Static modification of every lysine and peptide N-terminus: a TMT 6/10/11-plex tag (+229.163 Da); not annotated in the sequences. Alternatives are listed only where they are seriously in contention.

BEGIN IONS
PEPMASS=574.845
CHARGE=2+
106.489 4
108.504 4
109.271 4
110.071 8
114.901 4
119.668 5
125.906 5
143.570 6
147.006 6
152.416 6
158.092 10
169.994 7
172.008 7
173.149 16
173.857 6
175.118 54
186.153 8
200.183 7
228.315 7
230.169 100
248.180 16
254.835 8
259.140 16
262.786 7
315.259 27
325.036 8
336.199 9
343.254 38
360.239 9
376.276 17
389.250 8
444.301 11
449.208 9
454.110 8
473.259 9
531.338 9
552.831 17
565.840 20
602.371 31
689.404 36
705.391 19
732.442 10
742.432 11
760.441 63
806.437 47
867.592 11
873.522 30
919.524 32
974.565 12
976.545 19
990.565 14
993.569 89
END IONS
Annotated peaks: [(175.118, "y1"), (389.250, "y3"), (705.391, "y7"), (806.437, "y8"), (343.254, "b1"), (444.301, "b2"), (531.338, "b3"), (602.371, "b4"), (689.404, "b5"), (760.441, "b6"), (873.522, "b7"), (974.565, "b8"), (158.092, "y1-NH3"), (259.140, "y2-NH3"), (742.432, "b6-H2O"), (315.259, "a1"), (732.442, "a6"), (565.840, "precursor-H2O++"), (230.169, "cleaved tag")]
Matches:
1) LTSASAITR - almost certain
Mods: only the fixed ones | Chemical formula: C46[13C]4H90N13[15N]O16 | Monoisotopic mass: 1147.6764 Da | Bond coverage: 8 of 8 | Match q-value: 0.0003 | Organism: Canis lupus | Neutral mass: 1147.675 Da

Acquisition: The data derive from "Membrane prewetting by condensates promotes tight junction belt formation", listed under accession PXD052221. Sample from Canis lupus familiaris. Time-resolved APEX2 proximity proteomics of ZO-1 in MDCK-II cells after a calcium switch, to follow how tight junction composition changes during belt assembly. Samples are compared with the calcium-depleted state (time zero) using TMT10plex labelling. The sample: strain: MDCK-II. The digestion used trypsin. Recorded on Orbitrap Fusion Lumos.